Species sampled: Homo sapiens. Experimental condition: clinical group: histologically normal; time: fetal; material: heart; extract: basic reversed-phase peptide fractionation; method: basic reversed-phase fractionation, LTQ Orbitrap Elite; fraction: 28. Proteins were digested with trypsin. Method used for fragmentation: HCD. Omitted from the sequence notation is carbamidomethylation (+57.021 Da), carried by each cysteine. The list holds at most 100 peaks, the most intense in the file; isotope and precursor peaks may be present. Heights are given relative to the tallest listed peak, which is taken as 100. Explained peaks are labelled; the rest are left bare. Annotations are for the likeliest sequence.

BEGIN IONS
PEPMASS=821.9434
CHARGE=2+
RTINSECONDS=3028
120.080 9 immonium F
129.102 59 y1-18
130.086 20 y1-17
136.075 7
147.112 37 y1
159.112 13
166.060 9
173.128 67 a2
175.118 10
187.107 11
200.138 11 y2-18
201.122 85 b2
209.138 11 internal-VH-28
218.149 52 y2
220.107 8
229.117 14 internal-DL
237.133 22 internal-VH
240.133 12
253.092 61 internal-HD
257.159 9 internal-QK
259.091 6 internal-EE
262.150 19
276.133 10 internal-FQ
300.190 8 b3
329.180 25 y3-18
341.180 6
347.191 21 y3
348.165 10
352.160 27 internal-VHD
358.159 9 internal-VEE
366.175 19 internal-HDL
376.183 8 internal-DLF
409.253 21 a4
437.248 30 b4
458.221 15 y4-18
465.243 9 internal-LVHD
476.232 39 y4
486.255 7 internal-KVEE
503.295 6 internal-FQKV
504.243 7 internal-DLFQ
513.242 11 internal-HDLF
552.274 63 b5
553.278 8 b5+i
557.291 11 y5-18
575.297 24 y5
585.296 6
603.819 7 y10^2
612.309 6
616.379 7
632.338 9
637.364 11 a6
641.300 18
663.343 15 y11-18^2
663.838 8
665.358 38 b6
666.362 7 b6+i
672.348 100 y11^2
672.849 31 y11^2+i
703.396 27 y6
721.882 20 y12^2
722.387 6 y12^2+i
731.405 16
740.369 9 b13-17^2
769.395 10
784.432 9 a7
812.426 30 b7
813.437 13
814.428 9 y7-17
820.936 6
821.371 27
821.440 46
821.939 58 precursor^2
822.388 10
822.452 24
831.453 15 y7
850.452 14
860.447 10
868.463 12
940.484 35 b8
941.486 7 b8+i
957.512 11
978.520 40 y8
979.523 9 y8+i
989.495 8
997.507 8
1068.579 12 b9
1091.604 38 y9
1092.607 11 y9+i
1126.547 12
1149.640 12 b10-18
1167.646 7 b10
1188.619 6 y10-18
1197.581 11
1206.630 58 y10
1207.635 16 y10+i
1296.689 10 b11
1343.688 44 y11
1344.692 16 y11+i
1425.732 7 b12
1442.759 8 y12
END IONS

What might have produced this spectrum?
SLVHDLFQKVEEAK
Confidence in the match: near certain, 99%
Other contenders: none in contention

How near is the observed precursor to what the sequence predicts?
Expected m/z 821.9436; deviation -0.2 ppm.